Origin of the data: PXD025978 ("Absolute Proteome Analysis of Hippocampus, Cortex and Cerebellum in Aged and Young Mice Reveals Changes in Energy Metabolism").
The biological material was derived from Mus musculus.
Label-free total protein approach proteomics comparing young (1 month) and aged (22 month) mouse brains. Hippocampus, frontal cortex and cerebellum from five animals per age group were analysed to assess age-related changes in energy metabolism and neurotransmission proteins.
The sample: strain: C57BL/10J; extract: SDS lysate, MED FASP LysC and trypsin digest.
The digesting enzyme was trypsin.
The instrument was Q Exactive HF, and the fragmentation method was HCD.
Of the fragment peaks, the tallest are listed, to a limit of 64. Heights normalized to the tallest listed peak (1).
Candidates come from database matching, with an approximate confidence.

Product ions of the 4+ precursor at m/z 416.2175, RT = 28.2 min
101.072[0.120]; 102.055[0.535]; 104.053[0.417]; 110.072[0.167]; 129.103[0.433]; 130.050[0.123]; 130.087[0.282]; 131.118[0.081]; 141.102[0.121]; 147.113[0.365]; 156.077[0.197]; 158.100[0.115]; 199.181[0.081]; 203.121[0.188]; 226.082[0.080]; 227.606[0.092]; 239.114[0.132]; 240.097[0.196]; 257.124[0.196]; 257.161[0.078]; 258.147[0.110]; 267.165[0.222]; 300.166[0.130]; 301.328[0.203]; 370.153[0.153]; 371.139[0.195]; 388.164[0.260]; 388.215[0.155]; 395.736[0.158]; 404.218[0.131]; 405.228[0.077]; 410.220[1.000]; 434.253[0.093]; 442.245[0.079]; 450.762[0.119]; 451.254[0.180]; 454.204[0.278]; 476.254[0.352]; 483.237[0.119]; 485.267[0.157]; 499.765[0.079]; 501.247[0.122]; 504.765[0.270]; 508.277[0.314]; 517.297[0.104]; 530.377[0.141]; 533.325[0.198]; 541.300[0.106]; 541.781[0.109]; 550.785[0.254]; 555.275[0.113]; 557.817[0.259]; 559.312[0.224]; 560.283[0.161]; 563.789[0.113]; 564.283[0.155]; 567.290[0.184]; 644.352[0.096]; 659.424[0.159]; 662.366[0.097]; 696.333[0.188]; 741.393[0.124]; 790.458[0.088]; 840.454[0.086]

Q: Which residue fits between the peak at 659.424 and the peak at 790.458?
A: It works out to 131.034, which fits methionine (M) (residue mass 131.040).

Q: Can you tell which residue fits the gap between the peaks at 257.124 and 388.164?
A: Subtraction gives 131.040, which matches the residue mass of methionine (M) (131.040).

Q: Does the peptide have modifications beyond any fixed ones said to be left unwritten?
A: No, none to report.

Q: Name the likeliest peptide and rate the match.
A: QQMLENQMEVRKK
Reliability: confident, 99%

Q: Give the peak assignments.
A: [(147.113, "y1"), (530.377, "y4"), (659.424, "y5"), (790.458, "y6"), (395.736, "y6++"), (257.124, "b2"), (388.164, "b3"), (501.247, "b4"), (129.103, "y1-H2O"), (130.087, "y1-NH3"), (450.762, "y7-H2O++"), (451.254, "y7-NH3++"), (508.277, "y8-NH3++"), (239.114, "b2-H2O"), (240.097, "b2-NH3"), (370.153, "b3-H2O"), (371.139, "b3-NH3"), (483.237, "b4-H2O"), (101.072, "a1"), (102.055, "imm E"), (104.053, "imm M")]